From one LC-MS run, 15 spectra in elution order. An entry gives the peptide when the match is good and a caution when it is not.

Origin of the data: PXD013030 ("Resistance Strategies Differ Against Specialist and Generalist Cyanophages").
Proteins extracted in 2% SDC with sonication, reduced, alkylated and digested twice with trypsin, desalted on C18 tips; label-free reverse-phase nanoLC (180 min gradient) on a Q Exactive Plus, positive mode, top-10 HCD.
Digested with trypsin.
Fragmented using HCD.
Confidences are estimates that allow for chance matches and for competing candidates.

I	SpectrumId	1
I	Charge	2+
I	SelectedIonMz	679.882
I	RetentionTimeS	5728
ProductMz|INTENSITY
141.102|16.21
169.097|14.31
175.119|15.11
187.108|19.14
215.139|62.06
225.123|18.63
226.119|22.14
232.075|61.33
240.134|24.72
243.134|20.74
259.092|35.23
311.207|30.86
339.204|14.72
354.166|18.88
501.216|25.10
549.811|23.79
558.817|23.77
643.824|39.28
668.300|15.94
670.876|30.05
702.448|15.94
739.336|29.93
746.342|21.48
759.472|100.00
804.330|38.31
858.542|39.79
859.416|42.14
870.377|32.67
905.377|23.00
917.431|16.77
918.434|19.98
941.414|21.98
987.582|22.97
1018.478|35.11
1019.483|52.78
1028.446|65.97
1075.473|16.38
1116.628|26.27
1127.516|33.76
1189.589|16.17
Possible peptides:
* EIEEVGGKVTLK[+57.0215] (confidence 25%)
* EIEEVGGK[+57.0215]VTLK (confidence 15%)
The fragments leave the site open.
Annotation, taking the likeliest candidate: {"187.11": "y1-NH3", "215.14": "a2", "225.12": "b2-H2O", "243.13": "b2", "354.17": "b3-H2O", "501.22": "b4", "549.81": "y10-H2O(2+)", "558.82": "y10(2+)", "670.88": "prec-H2O(2+)", "702.45": "y6", "759.47": "y7", "858.54": "y8", "987.58": "y9", "1116.63": "y10"}

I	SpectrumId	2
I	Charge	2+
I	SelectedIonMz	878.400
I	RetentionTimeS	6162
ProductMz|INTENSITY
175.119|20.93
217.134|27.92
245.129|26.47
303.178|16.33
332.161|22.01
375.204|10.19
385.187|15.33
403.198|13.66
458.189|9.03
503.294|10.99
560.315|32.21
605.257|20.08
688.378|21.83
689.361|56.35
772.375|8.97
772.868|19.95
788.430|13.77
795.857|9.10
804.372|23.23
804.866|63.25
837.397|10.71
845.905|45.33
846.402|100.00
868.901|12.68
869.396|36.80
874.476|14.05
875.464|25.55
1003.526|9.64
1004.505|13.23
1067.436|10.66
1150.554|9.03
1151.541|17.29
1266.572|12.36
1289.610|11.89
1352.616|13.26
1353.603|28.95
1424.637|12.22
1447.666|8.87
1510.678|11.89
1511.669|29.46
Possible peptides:
* FPSASDM[+15.9949]ESVQ[+0.9840]GSIQR (confidence 99%)
Modified residues: oxidation on M7 and deamidation on Q11 | Theoretical neutral mass: 1754.7781 Da | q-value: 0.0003
Annotation: {"175.12": "y1", "217.13": "a2", "245.13": "b2", "303.18": "y2", "332.16": "b3", "375.20": "a4", "385.19": "b4-H2O", "403.20": "b4", "458.19": "int(PSASD)", "503.29": "y4", "560.32": "y5", "605.26": "b6", "689.36": "y6", "772.87": "y15-CH4SO(2+)", "788.43": "y7", "795.86": "y15-H2O(2+)", "804.87": "y15(2+)", "846.40": "prec-CH4SO(2+)", "869.40": "prec-H2O(2+)", "875.46": "y8", "1004.51": "y9", "1067.44": "b10", "1151.54": "y10", "1266.57": "y11", "1353.60": "y12", "1424.64": "y13", "1447.67": "y14-CH4SO", "1511.67": "y14"}

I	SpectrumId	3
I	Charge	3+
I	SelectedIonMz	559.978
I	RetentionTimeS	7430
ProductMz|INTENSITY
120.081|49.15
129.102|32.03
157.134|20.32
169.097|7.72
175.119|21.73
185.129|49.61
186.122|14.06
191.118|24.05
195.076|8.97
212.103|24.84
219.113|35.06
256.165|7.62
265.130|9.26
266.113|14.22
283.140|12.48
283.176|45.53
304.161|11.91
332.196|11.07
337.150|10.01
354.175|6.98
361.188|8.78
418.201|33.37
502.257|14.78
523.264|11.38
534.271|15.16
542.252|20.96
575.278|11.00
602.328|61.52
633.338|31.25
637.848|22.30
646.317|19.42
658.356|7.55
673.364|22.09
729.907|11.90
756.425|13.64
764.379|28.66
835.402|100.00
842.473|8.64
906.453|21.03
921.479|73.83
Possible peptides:
* FAIAAPGKPSTIYANR with an M+1 precursor (confidence 90%)
Modified residues: none | Theoretical neutral mass: 1675.9046 Da | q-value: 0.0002
Annotation: {"120.08": "Imm-F", "175.12": "y1", "191.12": "a2", "219.11": "b2", "256.17": "int(AIA)", "283.18": "int(PGK)", "332.20": "b3", "523.26": "y4", "602.33": "y11(2+)", "637.85": "y12(2+)", "673.36": "y13(2+)", "729.91": "y14(2+)", "756.43": "y15-H2O(2+)", "921.48": "y8"}

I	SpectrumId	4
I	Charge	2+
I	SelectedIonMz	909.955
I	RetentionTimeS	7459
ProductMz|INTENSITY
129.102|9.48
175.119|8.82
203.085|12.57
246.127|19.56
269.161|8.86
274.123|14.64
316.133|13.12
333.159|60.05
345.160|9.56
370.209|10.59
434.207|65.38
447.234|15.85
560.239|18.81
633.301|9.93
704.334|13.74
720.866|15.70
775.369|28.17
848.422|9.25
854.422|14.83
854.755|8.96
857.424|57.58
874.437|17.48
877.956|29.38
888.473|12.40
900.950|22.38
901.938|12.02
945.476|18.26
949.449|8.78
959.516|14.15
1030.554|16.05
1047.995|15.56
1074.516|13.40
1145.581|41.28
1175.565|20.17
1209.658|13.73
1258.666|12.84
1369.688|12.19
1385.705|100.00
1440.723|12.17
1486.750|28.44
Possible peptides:
* [+57.0215]-M[+15.9949]KTPLTEAVAAADSQGR (confidence 55%)
* M[+15.9949]K[+57.0215]TPLTEAVAAADSQGR (confidence 20%)
The fragments leave the site open.
Annotation, taking the likeliest candidate: {"175.12": "y1", "269.16": "b2-CH4SO", "316.13": "b2-NH3", "333.16": "b2", "370.21": "b3-CH4SO", "434.21": "b3", "447.23": "y4", "633.30": "y6", "704.33": "y7", "775.37": "y8", "874.44": "b7", "877.96": "prec-CH4SO(2+)", "900.95": "prec-H2O(2+)", "945.48": "b8", "1074.52": "y11", "1175.57": "y12", "1385.71": "y14", "1486.75": "y15"}

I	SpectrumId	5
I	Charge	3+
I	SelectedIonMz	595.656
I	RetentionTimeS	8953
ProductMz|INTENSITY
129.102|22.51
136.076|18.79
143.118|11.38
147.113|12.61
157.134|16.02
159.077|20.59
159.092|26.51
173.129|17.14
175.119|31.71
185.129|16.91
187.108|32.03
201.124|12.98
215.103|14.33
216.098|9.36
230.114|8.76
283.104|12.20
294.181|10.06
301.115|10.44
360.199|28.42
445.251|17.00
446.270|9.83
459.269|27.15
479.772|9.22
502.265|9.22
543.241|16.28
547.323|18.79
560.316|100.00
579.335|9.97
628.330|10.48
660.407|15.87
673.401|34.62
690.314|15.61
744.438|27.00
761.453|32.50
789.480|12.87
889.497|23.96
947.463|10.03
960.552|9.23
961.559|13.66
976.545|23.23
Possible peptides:
* LASIENIN[+0.9840]GQAITVANR (confidence 90%)
Modified residues: deamidation on N8 | Theoretical neutral mass: 1783.9428 Da | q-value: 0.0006
Annotation: {"157.13": "a2", "175.12": "y1", "185.13": "b2", "301.12": "int(N[+0.9840]GQ)", "360.20": "y3", "459.27": "y4", "560.32": "y5", "628.33": "b6", "673.40": "y6", "744.44": "y7"}

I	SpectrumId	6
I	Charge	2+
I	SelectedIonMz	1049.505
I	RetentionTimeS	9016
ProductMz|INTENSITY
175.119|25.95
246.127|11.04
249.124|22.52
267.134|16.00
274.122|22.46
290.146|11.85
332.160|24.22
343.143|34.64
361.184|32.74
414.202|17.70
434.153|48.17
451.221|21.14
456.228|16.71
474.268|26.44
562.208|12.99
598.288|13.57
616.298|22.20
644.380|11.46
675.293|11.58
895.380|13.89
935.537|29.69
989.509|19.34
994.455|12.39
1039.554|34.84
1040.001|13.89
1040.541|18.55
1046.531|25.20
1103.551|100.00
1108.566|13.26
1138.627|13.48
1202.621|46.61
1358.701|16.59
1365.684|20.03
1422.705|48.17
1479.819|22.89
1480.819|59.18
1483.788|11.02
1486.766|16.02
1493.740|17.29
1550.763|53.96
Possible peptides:
* IC[+57.0215]C[+57.0215]IGAGYVGGPTM[+15.9949]AVIADR with an M+1 precursor (confidence 95%)
Modified residues: carbamidomethylation on C2, carbamidomethylation on C3 and oxidation on M14 | Theoretical neutral mass: 2095.9853 Da | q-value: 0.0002
Annotation: {"175.12": "y1", "246.13": "a2", "274.12": "b2", "290.15": "y2", "361.18": "y3", "434.15": "b3", "474.27": "y4", "675.29": "b6", "895.38": "b8", "989.51": "y9", "994.46": "b9", "1039.55": "y11-CH4SO", "1040.00": "prec-H2O(2+)", "1046.53": "y10", "1103.55": "y11", "1138.63": "y12-CH4SO", "1202.62": "y12", "1358.70": "y14-CH4SO", "1365.68": "y13", "1422.71": "y14", "1486.77": "y16-CH4SO", "1493.74": "y15", "1550.76": "y16"}

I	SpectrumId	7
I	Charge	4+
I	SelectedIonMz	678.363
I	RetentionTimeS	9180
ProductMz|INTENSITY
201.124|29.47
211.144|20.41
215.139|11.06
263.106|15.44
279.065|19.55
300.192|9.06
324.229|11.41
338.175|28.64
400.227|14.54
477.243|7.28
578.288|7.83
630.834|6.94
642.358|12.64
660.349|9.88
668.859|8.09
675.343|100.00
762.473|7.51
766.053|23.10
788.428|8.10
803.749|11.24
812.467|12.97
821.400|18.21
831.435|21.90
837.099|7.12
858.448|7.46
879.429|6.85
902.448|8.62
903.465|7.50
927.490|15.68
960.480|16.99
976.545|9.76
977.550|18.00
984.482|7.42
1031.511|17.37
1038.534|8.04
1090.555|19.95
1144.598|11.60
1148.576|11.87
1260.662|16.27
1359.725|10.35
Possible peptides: unidentified

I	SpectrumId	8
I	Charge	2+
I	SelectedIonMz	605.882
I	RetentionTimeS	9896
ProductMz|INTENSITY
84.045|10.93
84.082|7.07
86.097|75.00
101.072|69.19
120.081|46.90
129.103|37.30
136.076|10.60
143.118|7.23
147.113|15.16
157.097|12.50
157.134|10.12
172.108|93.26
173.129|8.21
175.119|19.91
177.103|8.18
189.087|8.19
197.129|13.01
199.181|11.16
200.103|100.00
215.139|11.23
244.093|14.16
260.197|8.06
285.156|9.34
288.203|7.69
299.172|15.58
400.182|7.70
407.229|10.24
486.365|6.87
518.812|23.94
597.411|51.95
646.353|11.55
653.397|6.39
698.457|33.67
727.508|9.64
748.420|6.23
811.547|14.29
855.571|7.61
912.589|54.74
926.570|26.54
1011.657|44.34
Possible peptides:
* [+57.0215]-AAVGQLQLLIK (confidence 65%)
Annotation: {"84.05": "Imm-Q-NH3", "84.08": "Imm-K-NH3", "86.10": "Imm-L/I", "101.07": "a1", "129.10": "y1-H2O", "147.11": "y1", "157.10": "int(VG)", "172.11": "a2", "200.10": "b2", "260.20": "y2", "285.16": "int(VGQ)", "299.17": "b3", "486.37": "y4", "727.51": "y6", "855.57": "y7", "912.59": "y8", "1011.66": "y9"}

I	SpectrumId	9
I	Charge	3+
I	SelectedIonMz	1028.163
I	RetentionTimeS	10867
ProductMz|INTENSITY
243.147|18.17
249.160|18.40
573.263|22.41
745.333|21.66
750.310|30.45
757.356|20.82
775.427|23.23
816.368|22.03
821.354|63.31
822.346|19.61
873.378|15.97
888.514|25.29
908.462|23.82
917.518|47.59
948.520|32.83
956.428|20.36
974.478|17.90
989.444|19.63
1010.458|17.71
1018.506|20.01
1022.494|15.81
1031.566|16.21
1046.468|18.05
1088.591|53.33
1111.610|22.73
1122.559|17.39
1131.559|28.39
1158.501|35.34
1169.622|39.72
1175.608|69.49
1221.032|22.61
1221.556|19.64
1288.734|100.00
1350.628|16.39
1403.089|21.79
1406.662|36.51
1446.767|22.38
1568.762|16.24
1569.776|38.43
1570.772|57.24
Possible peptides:
* ADIM[+31.9898]GMVAPAGPMYQAGTLSGNPLAM[+15.9949]TAGIK (confidence 20%)
* ADIMGM[+31.9898]VAPAGPMYQAGTLSGNPLAM[+15.9949]TAGIK (confidence 15%)
The fragments leave the site open.
Annotation, taking the likeliest candidate: {"750.31": "b7", "821.35": "b8", "917.52": "y9", "989.44": "b10", "1022.49": "prec-NH3(3+)", "1031.57": "y10", "1046.47": "b11", "1088.59": "y11", "1111.61": "y12-CH4SO", "1122.56": "y23-H2O(2+)", "1131.56": "y23(2+)", "1175.61": "y12", "1446.77": "y15"}

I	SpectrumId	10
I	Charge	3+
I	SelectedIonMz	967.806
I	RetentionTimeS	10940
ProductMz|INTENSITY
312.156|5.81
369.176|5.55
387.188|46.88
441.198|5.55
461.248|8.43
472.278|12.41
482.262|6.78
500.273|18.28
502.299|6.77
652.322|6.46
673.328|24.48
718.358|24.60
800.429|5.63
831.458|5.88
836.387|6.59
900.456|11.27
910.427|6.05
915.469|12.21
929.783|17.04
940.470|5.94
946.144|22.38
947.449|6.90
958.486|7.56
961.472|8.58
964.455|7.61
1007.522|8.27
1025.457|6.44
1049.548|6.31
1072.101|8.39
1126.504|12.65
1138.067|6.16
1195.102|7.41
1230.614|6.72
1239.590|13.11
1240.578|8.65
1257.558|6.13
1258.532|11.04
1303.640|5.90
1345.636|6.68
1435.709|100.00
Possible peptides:
* LPDDANNM[+15.9949]TIAEAIEAERVEAEAGNLK with an M+1 precursor (confidence 90%)
Modified residues: oxidation on M8 | Theoretical neutral mass: 2899.3869 Da | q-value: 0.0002
Annotation: {"441.20": "b4", "502.30": "y5", "800.43": "y15(2+)", "900.46": "y17(2+)", "929.78": "y26(3+)", "946.14": "prec-CH4SO(3+)", "961.47": "prec-H2O(3+)", "1007.52": "y19(2+)", "1138.07": "y21(2+)", "1195.10": "y22(2+)", "1230.61": "y23(2+)", "1345.64": "y25(2+)"}

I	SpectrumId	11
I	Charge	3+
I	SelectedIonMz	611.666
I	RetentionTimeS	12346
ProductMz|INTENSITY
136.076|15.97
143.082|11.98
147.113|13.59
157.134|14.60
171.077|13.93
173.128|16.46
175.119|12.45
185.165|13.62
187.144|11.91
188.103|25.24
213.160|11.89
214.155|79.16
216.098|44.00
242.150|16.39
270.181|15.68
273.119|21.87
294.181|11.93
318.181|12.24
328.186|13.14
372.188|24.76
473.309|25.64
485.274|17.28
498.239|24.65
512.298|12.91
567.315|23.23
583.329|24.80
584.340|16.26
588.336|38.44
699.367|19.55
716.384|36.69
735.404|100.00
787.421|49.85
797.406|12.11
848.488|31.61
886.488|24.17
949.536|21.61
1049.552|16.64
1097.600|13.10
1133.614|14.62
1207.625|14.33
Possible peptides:
* NTGVLVDPSTLFDVQVK with an M+1 precursor (confidence 99%)
Modified residues: none | Theoretical neutral mass: 1830.9727 Da | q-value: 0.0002
Annotation: {"147.11": "y1", "185.17": "int(VL-CO)", "188.10": "a2", "213.16": "int(VL)", "216.10": "b2", "270.18": "int(GVL)", "273.12": "b3", "328.19": "int(LVD)", "372.19": "b4", "473.31": "y4", "485.27": "b5", "567.32": "y10(2+)", "584.34": "b6", "588.34": "y5", "699.37": "b7", "735.40": "y6", "848.49": "y7", "949.54": "y8", "1133.61": "y10"}

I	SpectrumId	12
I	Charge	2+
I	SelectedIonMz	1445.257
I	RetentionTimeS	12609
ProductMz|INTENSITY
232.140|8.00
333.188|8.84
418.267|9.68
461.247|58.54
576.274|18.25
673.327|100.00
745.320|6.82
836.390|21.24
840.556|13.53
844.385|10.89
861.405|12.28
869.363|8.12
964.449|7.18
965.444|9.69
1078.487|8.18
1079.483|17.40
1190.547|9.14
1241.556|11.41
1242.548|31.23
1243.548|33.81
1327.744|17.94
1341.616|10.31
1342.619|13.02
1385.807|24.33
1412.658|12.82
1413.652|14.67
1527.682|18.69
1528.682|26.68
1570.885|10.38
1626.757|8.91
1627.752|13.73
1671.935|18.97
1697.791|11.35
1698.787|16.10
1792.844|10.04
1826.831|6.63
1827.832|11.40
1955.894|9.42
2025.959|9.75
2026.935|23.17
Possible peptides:
* QVEDTNQAM[+15.9949]AITGGAPAEFTPVLLGITK with an M+1 precursor (confidence 55%)
Annotation: {"418.27": "y4", "840.56": "y8", "869.36": "b8-NH3", "1385.81": "y13", "1570.89": "y16", "1671.94": "y17"}

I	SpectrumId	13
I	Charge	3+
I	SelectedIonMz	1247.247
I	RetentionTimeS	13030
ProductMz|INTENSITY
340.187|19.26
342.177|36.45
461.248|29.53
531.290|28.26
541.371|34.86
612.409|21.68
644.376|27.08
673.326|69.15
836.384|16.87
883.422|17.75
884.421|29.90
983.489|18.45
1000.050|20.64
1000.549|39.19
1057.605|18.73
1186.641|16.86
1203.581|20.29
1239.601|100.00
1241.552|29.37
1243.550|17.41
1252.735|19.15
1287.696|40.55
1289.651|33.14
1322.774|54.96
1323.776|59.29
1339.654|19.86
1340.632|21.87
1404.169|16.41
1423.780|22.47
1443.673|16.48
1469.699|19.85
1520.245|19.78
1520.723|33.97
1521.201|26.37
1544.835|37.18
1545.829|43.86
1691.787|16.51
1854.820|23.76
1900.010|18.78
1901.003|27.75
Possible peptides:
* EC[+57.0215]APELTMETVPSLNLVYTEEEGYVTAEHAEAR with an M+1 precursor (confidence 90%)
Modified residues: carbamidomethylation on C2 | Theoretical neutral mass: 3737.7077 Da | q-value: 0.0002
Annotation: {"340.19": "int(PEL)", "884.42": "y8", "983.49": "y9", "1203.58": "y11", "1239.60": "y22(2+)", "1243.55": "b11-H2O", "1339.65": "y24(2+)", "1404.17": "y25(2+)", "1443.67": "y13-H2O", "1469.70": "y26(2+)", "1520.25": "y27(2+)", "1854.82": "y16"}

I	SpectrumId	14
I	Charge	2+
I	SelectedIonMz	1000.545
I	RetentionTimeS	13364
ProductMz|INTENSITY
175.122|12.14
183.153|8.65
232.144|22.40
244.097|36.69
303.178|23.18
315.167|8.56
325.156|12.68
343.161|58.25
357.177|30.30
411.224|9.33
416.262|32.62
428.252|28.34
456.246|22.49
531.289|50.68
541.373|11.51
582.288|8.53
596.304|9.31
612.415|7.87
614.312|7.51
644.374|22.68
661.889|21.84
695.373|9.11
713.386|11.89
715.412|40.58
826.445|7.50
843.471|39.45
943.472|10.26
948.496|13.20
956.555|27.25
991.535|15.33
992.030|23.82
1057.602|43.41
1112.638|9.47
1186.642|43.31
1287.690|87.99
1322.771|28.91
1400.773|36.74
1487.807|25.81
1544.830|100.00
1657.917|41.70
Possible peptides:
* VN[+0.9840]QIGSLTETLQAIDLAGR (confidence 85%)
Modified residues: deamidation on N2 | Theoretical neutral mass: 1999.0586 Da | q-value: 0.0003
Annotation: {"303.18": "y3", "315.17": "a3", "343.16": "b3", "357.18": "int(N[+0.9840]QI)", "416.26": "y4", "428.25": "a4", "456.25": "b4", "531.29": "y5", "582.29": "b6-H2O", "644.37": "y6", "695.37": "b7-H2O", "713.39": "b7", "715.41": "y7", "826.45": "y8-NH3", "843.47": "y8", "943.47": "b9", "956.56": "y9", "991.54": "prec-H2O(2+)", "992.03": "prec-NH3(2+)", "1057.60": "y10", "1186.64": "y11", "1287.69": "y12", "1400.77": "y13", "1487.81": "y14", "1544.83": "y15", "1657.92": "y16"}

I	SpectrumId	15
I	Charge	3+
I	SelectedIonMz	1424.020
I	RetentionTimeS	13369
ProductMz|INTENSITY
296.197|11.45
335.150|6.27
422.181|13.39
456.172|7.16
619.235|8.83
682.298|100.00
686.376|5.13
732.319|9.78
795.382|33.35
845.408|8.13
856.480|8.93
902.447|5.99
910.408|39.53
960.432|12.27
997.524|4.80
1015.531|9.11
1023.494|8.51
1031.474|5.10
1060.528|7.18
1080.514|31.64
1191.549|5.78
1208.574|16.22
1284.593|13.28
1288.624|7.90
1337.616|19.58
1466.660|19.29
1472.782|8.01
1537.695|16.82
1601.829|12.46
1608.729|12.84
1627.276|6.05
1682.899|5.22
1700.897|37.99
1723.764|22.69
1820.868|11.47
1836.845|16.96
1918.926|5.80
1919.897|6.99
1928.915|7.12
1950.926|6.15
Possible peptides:
* VTLVSESEGLN[+0.9840]KTIEVPDDQYILDAAEEQGIDLPYSC[+57.0215]R with an M+2 precursor (confidence 90%)
Modified residues: deamidation on N11 and carbamidomethylation on C37 | Theoretical neutral mass: 4267.0366 Da
Annotation: {"296.20": "b3-H2O", "335.15": "y2", "422.18": "y3", "456.17": "int(PDDQ)", "619.24": "int(PDDQY)", "682.30": "y5", "732.32": "int(PDDQYI)", "795.38": "y6", "902.45": "b9", "910.41": "y7", "997.52": "b10-H2O", "1015.53": "b10", "1023.49": "y8", "1080.51": "y9", "1191.55": "y10-NH3", "1208.57": "y10", "1284.59": "y22(2+)", "1337.62": "y11", "1466.66": "y12", "1472.78": "b14", "1537.70": "y13", "1601.83": "b15", "1608.73": "y14", "1627.28": "y28(2+)", "1682.90": "b16-H2O", "1700.90": "b16", "1723.76": "y15", "1836.85": "y16"}